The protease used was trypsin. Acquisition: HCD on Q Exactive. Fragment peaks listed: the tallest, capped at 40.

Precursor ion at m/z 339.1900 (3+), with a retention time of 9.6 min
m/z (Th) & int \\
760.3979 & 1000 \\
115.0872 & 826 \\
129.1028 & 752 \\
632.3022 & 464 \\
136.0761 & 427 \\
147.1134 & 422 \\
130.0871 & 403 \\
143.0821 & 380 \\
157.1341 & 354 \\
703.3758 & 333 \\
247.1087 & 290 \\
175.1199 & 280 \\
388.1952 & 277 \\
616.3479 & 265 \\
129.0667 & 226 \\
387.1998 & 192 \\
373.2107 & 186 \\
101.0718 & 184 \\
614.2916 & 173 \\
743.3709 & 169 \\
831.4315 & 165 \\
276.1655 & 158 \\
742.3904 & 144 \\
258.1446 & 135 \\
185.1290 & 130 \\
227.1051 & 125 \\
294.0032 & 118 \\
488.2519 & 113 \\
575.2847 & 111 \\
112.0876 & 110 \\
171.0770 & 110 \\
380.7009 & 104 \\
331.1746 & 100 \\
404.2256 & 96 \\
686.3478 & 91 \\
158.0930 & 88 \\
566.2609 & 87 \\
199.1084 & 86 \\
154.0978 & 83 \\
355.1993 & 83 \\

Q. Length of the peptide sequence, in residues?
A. 10 residues long.

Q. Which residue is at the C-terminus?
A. Lysine, written K.

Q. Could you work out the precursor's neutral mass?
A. 1014.548 Da, calculated as (m/z − 1.00728) × 3.

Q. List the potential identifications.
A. IAAGSSRPEK
Estimated confidence: secure, 99%

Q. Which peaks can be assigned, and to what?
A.
y7: 760.3979
int. AA-CO: 115.0872
y1-H2O: 129.1028
y1: 147.1134
y1-NH3: 130.0871
int. AA: 143.0821
a2: 157.1341
y6: 703.3758
int. GSSR: 388.1952
y5: 616.3479
int. AG: 129.0667
y3: 373.2107
int. AG-CO: 101.0718
y7-NH3: 743.3709
y8: 831.4315
y7-H2O: 742.3904
y2-H2O: 258.1446
b2: 185.1290
int. PE: 227.1051
imm. R-NH3: 112.0876
y7^2: 380.7009
int. SSR: 331.1746
y6-NH3: 686.3478
int. PE-CO: 199.1084
y3-H2O: 355.1993

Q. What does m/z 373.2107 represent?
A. m/z 373.2107 = y3; the last 3 residues (PEK), charge 1+.

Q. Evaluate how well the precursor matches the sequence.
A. The m/z should be 339.1892 in theory, so the error is +2.3 ppm.